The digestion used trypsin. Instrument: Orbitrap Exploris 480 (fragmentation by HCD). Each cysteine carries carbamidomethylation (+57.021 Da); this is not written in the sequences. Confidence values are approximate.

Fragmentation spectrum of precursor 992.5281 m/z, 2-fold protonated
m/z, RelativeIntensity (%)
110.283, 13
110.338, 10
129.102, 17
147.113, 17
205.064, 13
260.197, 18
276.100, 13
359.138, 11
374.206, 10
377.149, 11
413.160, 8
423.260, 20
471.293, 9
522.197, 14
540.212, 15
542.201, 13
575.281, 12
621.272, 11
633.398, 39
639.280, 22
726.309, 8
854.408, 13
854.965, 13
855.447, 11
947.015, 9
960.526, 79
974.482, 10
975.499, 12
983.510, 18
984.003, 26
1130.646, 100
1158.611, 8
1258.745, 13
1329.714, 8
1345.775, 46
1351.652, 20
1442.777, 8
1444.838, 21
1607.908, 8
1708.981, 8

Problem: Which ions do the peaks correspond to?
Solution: 147.113 = y1+; 260.197 = y2+; 423.260 = y3+; 633.398 = y5+; 1130.646 = y10+; 1258.745 = y11+; 1345.775 = y12+; 1444.838 = y13+; 1607.908 = y14+; 205.064 = b2+; 276.100 = b3+; 377.149 = b4+; 540.212 = b5+; 639.280 = b6+; 726.309 = b7+; 854.408 = b8+; 1351.652 = b13+; 129.102 = y1-H2O+; 359.138 = b4-H2O+; 522.197 = b5-H2O+; 575.281 = b6-CH4SO+; 621.272 = b6-H2O+; 960.526 = precursor-CH4SO++; 374.206 = int. PIY

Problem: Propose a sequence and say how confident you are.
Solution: M[Oxidation]GATYVSKPGETLPIYLK [firm]

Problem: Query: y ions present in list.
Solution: y1, y2, y3, y5, y10, y11, y12, y13 and y14.

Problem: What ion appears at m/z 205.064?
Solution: That peak, m/z 205.064, is b2+: the first 2 residues (MG), charge 1+.

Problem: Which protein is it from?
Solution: DUF5017 domain-containing protein (DWZ32_12155, A0AB37MBX6, Bacteroides intestinalis), residues 580 to 597; it is shared, with other genes numbering 2.

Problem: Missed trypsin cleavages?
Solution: Zero.